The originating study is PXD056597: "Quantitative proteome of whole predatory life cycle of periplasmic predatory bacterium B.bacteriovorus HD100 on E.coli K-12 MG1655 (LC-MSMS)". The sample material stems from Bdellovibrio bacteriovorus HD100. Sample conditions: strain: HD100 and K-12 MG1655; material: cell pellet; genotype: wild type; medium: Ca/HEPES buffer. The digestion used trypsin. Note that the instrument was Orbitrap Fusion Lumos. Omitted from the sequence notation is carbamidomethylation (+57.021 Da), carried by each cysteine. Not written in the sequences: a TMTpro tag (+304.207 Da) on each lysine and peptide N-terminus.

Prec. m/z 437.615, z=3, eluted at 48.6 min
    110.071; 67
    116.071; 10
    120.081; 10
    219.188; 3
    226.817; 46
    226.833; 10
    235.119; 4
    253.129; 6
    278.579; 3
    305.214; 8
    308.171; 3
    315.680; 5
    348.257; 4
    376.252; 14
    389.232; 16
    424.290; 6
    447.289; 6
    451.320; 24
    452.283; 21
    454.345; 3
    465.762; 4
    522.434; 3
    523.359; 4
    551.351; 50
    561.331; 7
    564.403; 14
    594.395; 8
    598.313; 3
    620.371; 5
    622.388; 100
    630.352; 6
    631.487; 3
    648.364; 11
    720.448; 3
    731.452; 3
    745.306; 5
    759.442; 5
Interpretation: AANSVIK
ID confidence: almost certain, 99%
Alternative assignments: n/a
Calculated monoisotopic mass: 1309.8215 Da; Bond coverage: 6 of 6; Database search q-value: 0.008; From protein: Putative hemagglutinin/hemolysin-related protein (Bd2292, Q6MKU0); Location: 68-74; Species: Bdellovibrio bacteriovorus; Measured neutral mass: 1309.823 Da; Residues the ladder does not order: none
Interpreted peaks:
mz,ion
305.214,intact tag
348.257,a1
376.252,b1
447.289,b2
451.320,y1
561.331,b3
564.403,y2
620.371,a4
630.352,b4-H2O
648.364,b4